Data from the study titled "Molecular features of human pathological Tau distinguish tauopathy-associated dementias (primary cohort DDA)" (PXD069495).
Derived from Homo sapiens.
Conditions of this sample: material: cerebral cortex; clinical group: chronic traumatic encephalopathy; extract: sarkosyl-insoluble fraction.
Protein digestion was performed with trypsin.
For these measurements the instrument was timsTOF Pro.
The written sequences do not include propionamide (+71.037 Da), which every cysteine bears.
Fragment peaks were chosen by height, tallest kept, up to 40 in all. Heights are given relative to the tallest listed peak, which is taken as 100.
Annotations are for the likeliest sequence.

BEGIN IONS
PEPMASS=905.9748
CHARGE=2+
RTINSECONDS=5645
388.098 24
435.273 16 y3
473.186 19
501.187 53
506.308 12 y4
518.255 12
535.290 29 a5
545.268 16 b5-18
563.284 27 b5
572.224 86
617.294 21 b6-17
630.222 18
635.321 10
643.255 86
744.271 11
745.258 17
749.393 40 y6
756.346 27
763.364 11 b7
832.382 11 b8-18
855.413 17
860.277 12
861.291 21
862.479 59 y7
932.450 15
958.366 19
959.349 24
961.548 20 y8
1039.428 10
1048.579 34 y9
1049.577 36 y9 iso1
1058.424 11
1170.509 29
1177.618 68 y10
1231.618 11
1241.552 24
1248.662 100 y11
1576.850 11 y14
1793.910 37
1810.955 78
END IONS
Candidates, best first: {"YATNLAESVLQDAFIR": "99%"}
Modified residues: none | Formula: C81H127N21O26 | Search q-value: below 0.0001 | Protein's organism: Homo sapiens | Precursor neutral mass: 1809.935 Da